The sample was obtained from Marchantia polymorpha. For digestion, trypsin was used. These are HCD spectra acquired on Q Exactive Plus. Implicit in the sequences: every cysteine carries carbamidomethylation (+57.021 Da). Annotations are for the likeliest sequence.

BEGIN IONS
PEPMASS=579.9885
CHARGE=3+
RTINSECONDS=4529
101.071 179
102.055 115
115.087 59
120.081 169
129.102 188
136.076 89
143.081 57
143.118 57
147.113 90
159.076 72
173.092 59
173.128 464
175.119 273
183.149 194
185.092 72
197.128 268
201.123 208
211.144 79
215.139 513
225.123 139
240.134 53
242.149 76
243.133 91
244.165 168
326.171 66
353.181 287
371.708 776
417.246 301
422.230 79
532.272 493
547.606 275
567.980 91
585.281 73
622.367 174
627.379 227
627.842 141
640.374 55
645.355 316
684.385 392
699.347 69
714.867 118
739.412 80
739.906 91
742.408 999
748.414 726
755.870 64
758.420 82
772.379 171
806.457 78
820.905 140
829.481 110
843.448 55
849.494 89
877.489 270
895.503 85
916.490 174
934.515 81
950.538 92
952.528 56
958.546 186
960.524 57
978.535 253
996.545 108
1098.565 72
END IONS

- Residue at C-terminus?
  R = arginine.

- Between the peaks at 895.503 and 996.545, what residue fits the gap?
  Difference 101.042, in line with threonine (T) (residue mass 101.048).

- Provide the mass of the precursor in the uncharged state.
  1736.944 Da. Working: subtract the proton mass 1.00728 from the m/z, then multiply by 3.

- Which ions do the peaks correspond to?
  imm(Q)	101.071
a_1	102.055
int SA	159.076
int AT	173.092
y_1	175.119
int PL-CO	183.149
int PS	185.092
int PL	211.144
a_2	215.139
b_2-H2O	225.123
int LQ	242.149
b_2	243.133
int PLD	326.171
b_3-H2O	353.181
y_6 2+	371.708
y_3	417.246
y_7 2+	422.230
y_4	532.272
b_5-H2O	622.367
y_11 2+	627.842
b_5	640.374
y_5	645.355
y_12 2+	684.385
y_13-H2O 2+	739.412
y_13-NH3 2+	739.906
y_6	742.408
y_13 2+	748.414
b_7-H2O	806.457
y_7	843.448
b_8-H2O	877.489
b_8	895.503
b_9-H2O	978.535
b_9	996.545

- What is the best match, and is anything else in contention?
  ELQLRPSATPLDLER
Confidence in the match: firm
Runners-up: none

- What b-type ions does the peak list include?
  b2, b5, b8 and b9.

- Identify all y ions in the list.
  y1, y3, y4, y5, y6, y7, y11, y12 and y13.

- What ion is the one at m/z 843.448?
  The peak at m/z 843.448 belongs to y_7, i.e. the last 7 residues (TPLDLER), charge 1+.